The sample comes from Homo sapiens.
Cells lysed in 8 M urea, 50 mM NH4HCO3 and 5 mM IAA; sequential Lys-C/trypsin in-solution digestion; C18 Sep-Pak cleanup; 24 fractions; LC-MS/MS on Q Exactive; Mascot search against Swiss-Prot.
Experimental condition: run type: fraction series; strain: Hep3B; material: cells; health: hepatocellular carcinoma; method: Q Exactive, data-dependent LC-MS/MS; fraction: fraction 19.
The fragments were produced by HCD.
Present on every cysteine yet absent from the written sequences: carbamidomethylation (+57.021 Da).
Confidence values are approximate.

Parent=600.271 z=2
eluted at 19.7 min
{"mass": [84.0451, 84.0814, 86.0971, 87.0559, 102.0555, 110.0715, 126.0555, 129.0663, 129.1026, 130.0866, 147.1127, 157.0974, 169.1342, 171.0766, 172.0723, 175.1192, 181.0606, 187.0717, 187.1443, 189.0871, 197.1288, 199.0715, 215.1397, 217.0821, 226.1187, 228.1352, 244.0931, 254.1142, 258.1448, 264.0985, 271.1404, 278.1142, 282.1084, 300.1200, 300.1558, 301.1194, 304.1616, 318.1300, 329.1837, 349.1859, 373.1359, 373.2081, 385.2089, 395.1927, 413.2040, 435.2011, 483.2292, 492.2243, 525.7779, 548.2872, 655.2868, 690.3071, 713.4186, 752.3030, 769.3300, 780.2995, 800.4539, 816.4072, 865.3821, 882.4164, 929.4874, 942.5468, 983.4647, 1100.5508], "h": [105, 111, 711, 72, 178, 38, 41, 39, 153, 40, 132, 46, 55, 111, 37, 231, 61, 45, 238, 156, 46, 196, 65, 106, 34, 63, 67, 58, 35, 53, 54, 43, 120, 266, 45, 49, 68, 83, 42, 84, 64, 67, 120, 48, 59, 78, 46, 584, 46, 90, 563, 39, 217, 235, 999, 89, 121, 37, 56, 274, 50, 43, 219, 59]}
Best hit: ESTLNYGMER (99%)
Calculated monoisotopic mass: 1198.5288 Da; Intensity explained: 69%; Bonds covered: 8 of 9; Taxon: Homo sapiens; Neutral mass: 1198.527 Da; Order taken from the database: E1-S2
Interpreted peaks: y1 (175.12) | y2 (304.16) | y3 (435.20) | y4 (492.22) | y5 (655.29) | y6 (769.33) | y7 (882.42) | y8 (983.46) | b2 (217.08) | b3 (318.13) | y6-17 (752.30) | y7-17 (865.38) | y8-18^2+ (483.23) | b2-18 (199.07) | b3-18 (300.12) | b4-18 (413.20) | b6-18 (690.31) | a1 (102.06) | a2 (189.09) | int(TL-28) (187.14) | int(TL-18) (197.13) | int(TL) (215.14) | int(LN) (228.14) | int(NY) (278.11) | int(TLN) (329.18) | imm E-18 (84.05) | imm L/I (86.10) | imm N (87.06)